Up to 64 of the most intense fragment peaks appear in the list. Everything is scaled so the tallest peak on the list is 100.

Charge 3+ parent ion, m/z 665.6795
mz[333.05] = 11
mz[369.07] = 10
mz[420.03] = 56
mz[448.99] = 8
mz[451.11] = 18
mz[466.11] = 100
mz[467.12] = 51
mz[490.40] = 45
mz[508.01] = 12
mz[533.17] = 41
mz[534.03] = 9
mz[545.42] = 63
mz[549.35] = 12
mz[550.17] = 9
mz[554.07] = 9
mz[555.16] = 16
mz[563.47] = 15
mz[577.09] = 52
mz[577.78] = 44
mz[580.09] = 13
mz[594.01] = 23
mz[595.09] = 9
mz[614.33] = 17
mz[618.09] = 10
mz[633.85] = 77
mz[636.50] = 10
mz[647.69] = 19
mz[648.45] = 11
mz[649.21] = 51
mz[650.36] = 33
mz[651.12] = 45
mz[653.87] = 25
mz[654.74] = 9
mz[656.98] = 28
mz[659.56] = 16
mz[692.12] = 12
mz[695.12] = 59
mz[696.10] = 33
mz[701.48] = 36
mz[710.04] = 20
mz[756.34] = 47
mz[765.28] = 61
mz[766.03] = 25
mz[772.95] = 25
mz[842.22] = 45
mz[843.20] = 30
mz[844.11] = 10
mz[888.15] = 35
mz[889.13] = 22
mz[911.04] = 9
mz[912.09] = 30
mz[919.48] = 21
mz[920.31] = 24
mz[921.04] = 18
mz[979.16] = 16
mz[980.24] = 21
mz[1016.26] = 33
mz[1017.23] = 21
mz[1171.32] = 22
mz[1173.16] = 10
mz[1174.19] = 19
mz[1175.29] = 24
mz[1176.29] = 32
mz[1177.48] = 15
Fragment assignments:
y3: 369.07
y4: 466.11
y5: 594.01
y6: 695.12
y7: 842.22
y8^2: 490.40
y9^2: 554.07
b1: 420.03
b2: 533.17
b5: 888.15
b6: 1016.26
b7^2: 577.09
b8^2: 651.12
b9^2: 701.48
b10^2: 765.28
b13^2: 911.04
b9-18^2: 692.12
b10-18^2: 756.34
precursor-18^3: 659.56
b2+i: 534.03
y5+i: 595.09
y6+i: 696.10
y7+i: 843.20
b5+i: 889.13
b6+i: 1017.23
Assignment: (tmtpro)-DIEPEQHFTQPPPR
Est. probability: 99%
Next best: none
Formula: C83[13C]7H136N22[15N]2O27
Intensity explained: 49%
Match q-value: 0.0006
Neutral mass: 1994.017 Da

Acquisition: Origin (species): Bacillus phage SPO1. Recorded for this sample: material: phage-infected cell lysate; extract: soluble protein after heat treatment (PISA); multiplexed conditions: buffer control, 3′3′-cGAMP 200 µM, 3′3′-cGG 200 µM; heat gradient 48–58 °C. Enzymatic digestion was performed using trypsin. The instrument was Orbitrap Eclipse, and the fragmentation method was CID. Fragment tolerance: 0.5 m/z.